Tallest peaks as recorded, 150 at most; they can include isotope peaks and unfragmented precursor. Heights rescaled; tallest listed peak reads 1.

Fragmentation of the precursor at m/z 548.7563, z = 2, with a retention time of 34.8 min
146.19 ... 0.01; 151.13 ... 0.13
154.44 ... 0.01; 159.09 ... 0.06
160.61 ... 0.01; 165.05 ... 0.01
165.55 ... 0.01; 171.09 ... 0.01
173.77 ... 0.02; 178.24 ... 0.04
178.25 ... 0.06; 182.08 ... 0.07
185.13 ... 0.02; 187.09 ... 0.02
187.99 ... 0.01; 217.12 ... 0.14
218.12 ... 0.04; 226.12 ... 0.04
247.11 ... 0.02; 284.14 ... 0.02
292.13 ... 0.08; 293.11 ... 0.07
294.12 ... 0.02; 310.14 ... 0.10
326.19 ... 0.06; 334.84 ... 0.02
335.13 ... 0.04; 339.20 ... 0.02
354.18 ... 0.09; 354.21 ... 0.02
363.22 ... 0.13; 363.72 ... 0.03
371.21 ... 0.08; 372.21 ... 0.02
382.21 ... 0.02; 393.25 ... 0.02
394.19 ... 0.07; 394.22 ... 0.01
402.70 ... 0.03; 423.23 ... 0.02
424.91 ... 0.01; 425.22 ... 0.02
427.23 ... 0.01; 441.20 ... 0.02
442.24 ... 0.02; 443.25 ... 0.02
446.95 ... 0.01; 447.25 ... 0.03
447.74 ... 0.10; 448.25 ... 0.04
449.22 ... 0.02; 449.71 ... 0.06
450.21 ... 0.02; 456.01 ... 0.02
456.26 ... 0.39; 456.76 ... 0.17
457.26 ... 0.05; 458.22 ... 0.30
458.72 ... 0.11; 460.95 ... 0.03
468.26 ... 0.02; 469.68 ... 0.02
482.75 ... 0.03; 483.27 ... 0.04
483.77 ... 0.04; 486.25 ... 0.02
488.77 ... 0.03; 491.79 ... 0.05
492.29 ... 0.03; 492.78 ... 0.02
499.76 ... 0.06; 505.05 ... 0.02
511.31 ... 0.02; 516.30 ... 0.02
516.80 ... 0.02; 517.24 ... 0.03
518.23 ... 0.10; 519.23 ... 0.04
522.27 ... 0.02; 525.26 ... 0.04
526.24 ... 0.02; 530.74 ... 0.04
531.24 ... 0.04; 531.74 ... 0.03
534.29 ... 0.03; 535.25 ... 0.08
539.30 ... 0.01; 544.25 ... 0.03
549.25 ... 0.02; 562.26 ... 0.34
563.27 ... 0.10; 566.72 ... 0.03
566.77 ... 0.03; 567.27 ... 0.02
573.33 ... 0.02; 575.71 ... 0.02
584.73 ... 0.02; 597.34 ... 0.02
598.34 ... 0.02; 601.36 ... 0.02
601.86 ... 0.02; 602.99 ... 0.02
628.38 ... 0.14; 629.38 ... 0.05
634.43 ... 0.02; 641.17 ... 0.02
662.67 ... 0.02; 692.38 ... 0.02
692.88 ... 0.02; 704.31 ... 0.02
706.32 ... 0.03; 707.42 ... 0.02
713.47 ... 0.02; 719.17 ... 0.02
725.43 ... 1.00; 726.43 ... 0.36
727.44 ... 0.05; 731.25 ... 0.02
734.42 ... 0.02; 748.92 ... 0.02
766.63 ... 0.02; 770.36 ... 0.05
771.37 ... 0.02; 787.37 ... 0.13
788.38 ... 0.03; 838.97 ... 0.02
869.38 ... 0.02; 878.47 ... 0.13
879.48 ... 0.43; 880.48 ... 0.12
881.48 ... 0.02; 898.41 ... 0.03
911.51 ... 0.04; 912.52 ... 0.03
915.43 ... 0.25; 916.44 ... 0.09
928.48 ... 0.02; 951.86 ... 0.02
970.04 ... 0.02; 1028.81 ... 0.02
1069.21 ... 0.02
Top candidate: QVYGNPQQY
Estimated confidence: 99%
Could also be: none close
Calculated monoisotopic mass: 1095.4985 Da
Error: -0.4 ppm
Intensity explained: 22%
Cleavages seen: 5 of 8
Precursor neutral mass: 1095.498 Da
Residues whose order the peaks leave open: Q1-V2, G4-N5, P6-Q7
Fragment ions: 182.08 (y1), 292.13 (y2-H2O), 293.11 (y2-NH3), 294.12 (y2-NH3 iso1), 310.14 (y2), 335.13 (YGN internal), 354.18 (PQQ internal), 517.24 (y4-H2O), 518.23 (y4-NH3), 519.23 (y4-NH3 iso1), 535.25 (y4), 544.25 (b5-H2O), 562.26 (b5), 563.27 (b5 iso1), 706.32 (y6), 787.37 (b7), 788.38 (b7 iso1), 869.38 (y7), 898.41 (b8-NH3), 915.43 (b8), 916.44 (b8 iso1)

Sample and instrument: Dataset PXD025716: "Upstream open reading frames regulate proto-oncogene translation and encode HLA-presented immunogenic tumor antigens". The biological material was derived from Homo sapiens. Recorded for this sample: material: CD34-enriched hematopoietic progenitor cells from mobilized blood; clinical group: benign (no hematological malignancy); extract: HLA class I peptides (W6/32 immunoaffinity); method: nano-LC-MS/MS, Orbitrap Fusion Lumos, CID, positive. Protease treatment was omitted before the peptides were measured. Fragmentation by CID.